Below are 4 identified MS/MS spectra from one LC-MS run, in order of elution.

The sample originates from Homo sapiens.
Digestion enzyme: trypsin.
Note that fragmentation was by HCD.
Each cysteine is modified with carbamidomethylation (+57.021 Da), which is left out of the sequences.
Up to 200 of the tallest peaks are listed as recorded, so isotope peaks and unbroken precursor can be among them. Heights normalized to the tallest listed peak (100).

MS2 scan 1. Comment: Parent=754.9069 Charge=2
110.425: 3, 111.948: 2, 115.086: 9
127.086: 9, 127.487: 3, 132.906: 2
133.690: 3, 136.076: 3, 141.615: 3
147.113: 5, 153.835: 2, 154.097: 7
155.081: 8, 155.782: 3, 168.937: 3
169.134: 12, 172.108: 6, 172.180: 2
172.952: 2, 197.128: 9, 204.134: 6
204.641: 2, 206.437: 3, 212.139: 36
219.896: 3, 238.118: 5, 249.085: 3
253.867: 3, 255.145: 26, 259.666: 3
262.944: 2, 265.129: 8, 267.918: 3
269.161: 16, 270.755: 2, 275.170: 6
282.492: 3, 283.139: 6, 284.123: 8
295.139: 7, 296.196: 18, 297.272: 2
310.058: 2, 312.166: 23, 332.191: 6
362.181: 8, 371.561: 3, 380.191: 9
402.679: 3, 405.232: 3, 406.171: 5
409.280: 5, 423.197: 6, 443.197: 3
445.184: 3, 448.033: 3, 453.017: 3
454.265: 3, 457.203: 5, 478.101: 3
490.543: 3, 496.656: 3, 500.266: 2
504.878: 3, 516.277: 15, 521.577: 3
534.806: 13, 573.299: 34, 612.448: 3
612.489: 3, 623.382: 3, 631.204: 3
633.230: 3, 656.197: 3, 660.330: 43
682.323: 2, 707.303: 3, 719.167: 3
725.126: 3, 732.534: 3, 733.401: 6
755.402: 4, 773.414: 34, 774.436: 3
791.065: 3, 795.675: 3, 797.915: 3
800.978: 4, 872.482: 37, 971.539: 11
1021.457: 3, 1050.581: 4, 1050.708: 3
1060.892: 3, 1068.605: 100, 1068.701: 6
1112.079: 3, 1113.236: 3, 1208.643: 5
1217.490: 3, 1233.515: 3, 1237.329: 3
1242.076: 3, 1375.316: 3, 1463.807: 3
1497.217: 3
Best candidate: (+43.01)-SGPRPVVLSGPSGAGK
Confidence: good
Marked peaks:
- y12, 1068.605
- y8, 660.330
- y10, 872.482
- y9, 773.414
- y7, 573.299
- PVV internal, 296.196
- y6, 516.277
- y12 2+, 534.806
- PV-CO internal, 169.134
- PV internal, 197.128
- GP-CO internal, 127.086
- GP internal, 155.081
- y4, 332.191
- y2, 204.134
- y3, 275.170
- y1, 147.113
- PVVL internal, 409.280

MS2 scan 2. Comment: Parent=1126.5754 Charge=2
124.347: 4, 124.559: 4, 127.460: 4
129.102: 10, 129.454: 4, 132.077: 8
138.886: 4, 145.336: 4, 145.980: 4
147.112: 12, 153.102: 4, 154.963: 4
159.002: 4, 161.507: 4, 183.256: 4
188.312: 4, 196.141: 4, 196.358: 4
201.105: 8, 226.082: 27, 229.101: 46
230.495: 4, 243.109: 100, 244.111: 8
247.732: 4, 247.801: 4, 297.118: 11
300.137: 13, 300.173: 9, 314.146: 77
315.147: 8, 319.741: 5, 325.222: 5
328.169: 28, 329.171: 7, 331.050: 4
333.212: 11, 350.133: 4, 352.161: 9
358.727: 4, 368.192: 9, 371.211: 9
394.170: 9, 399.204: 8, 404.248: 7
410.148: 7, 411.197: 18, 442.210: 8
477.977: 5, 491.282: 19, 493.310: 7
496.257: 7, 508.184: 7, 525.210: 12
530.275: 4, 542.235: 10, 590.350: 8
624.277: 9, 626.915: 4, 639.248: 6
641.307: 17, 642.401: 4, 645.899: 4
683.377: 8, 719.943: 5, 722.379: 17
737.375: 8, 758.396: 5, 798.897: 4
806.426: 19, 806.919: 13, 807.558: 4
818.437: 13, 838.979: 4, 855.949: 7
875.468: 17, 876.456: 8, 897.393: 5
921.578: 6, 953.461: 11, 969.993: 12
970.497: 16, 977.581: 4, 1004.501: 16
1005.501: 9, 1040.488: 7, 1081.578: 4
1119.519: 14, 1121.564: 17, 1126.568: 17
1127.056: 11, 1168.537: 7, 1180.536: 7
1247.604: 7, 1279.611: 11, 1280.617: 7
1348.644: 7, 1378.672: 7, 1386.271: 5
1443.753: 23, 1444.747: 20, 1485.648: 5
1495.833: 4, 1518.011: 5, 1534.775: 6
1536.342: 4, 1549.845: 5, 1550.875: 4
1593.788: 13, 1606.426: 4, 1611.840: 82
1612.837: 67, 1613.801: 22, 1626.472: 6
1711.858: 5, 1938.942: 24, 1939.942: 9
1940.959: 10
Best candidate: NQAPMVPAPVKDEGPMVSASVK
Confidence: firm
Marked peaks:
- b2, 243.109
- y16, 1611.840
- b3, 314.146
- y16 iso1, 1612.837
- PM internal, 229.101
- PMV internal, 328.169
- b2-NH3, 226.082
- y14, 1443.753
- y14 iso1, 1444.747
- y5, 491.282
- y16 2+, 806.426
- b4, 411.197
- y14 2+, 722.379
- b6, 641.307
- precursor 2+, 1126.568
- y9, 875.468
- y19 2+ iso1, 970.497
- y10, 1004.501
- y11, 1119.519
- APM internal, 300.137
- y8, 818.437
- y19 2+, 969.993
- y1, 147.112
- b5-NH3, 525.210
- y3, 333.212
- b3-NH3, 297.118
- b5, 542.235
- y1-H2O, 129.102
- b4-NH3, 394.170
- b6-NH3, 624.277
- y10 iso1, 1005.501
- APMV internal, 399.204
- PM-CO internal, 201.105
- b3 iso1, 315.147
- b2 iso1, 244.111
- y6, 590.350
- PMV internal iso1, 329.171
- y4, 404.248
- PMVPA internal, 496.257
- y17 2+, 855.949
- PAPVK internal, 493.310
- PVK internal, 325.222

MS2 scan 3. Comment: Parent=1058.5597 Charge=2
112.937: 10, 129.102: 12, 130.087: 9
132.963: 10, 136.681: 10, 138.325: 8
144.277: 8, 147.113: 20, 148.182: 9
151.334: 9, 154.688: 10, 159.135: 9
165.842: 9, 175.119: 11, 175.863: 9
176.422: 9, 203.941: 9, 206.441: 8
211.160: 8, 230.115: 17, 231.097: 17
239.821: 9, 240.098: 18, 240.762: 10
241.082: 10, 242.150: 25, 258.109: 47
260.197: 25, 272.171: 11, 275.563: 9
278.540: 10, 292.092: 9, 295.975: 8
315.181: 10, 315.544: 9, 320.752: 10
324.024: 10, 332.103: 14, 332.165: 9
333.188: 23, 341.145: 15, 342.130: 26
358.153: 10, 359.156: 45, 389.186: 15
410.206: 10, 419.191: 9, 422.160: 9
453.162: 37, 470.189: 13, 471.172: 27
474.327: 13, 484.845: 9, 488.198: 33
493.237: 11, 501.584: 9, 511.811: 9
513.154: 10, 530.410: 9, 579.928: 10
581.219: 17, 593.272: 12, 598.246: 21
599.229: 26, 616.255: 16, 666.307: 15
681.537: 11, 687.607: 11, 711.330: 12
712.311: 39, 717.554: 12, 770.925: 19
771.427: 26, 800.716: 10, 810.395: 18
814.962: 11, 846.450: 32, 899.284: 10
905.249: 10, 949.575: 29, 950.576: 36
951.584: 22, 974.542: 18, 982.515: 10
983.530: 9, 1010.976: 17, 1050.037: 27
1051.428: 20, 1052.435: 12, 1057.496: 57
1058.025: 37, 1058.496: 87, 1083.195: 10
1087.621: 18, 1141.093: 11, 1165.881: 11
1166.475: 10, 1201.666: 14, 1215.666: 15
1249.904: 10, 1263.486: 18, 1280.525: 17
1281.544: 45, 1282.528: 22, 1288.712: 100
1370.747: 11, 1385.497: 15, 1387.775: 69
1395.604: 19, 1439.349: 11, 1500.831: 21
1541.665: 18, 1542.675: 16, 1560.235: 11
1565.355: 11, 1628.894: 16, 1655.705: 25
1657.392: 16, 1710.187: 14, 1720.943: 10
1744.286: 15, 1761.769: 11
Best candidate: QETEQLVSNLKEENTLLK
Confidence: firm
Marked peaks:
- y11, 1288.712
- y12, 1387.775
- b2, 258.109
- b3, 359.156
- b6-NH3, 712.311
- b4, 488.198
- y7, 846.450
- precursor-NH3 2+, 1050.037
- b4-NH3, 471.172
- b3-NH3, 342.130
- b5-NH3, 599.229
- y2, 260.197
- QL internal, 242.150
- b5-H2O, 598.246
- y13, 1500.831
- y1, 147.113
- y8, 974.542
- b2-H2O, 240.098
- y9, 1087.621
- b7-H2O, 810.395
- ET internal, 231.097
- a2, 230.115
- y14, 1628.894
- b5, 616.255
- b3-H2O, 341.145
- y10, 1201.666
- y4, 474.327
- b4-H2O, 470.189
- b6-H2O, 711.330
- y1-H2O, 129.102
- y12-NH3, 1370.747
- y14 2+, 814.962
- b2-NH3, 241.082
- y1-NH3, 130.087

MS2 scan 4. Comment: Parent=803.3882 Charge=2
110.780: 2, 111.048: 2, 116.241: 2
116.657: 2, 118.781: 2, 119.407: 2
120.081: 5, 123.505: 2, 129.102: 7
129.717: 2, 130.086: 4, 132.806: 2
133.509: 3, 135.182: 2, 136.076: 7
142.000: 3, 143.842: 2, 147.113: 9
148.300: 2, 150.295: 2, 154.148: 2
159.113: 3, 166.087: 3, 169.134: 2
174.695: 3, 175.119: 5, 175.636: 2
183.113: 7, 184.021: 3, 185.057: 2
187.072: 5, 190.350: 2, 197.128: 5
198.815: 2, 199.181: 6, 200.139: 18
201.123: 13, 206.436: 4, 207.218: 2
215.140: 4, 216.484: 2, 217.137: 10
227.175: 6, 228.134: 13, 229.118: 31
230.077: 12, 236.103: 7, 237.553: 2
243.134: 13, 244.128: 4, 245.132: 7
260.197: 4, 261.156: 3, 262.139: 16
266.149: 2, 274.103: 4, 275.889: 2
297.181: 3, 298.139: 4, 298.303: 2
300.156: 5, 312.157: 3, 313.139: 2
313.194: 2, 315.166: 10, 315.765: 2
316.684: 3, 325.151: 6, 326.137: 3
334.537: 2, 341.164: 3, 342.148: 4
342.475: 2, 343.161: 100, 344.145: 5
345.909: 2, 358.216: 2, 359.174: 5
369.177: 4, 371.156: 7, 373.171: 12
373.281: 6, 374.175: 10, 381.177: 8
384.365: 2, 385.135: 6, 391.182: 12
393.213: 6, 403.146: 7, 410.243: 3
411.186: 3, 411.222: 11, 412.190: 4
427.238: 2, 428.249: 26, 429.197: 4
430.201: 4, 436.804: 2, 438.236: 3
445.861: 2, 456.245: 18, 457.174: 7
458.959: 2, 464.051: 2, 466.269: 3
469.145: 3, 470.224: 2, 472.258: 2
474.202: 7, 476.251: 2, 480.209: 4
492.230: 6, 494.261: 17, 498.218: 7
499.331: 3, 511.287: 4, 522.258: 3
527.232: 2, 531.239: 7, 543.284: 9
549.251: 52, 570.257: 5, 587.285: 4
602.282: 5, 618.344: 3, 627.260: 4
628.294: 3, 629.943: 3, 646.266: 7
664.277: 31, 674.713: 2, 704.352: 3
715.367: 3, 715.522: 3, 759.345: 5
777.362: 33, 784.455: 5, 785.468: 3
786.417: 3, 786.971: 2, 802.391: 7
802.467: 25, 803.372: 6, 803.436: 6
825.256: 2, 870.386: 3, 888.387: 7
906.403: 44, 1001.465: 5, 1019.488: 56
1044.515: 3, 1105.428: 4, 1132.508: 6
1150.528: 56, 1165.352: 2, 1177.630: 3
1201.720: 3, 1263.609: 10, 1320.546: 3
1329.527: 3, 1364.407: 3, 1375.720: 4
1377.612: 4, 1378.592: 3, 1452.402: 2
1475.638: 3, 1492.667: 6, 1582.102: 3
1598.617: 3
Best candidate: LDNLMLELDGTEN(+0.98)K
Confidence: firm
Marked peaks:
- b3, 343.161
- y9, 1019.488
- y10, 1150.528
- y5, 549.251
- y8, 906.403
- y7, 777.362
- b2, 229.118
- y6, 664.277
- a4, 428.249
- b4, 456.245
- NL-CO internal, 200.139
- y2, 262.139
- LE internal, 243.134
- a2, 201.123
- NL internal, 228.134
- y3, 391.182
- DN internal, 230.077
- y3-H2O, 373.171
- MLE internal, 374.175
- y11, 1263.609
- a3, 315.166
- LM-CO internal, 217.137
- y1, 147.113
- y8-H2O, 888.387
- y5-H2O, 531.239
- y6-H2O, 646.266
- y1-H2O, 129.102
- DGTE internal, 403.146
- LM internal, 245.132
- DNLM internal, 474.202
- y4, 492.230
- y10-H2O, 1132.508
- b3-H2O, 325.151
- NLM internal, 359.174
- b5-NH3, 570.257
- y7-H2O, 759.345
- y2-H2O, 244.128
- b5, 587.285
- DGT internal, 274.103
- LE-CO internal, 215.140
- y1-NH3, 130.086
- b3-NH3, 326.137
- b4-H2O, 438.236
- LML internal, 358.216
- NLML internal, 472.258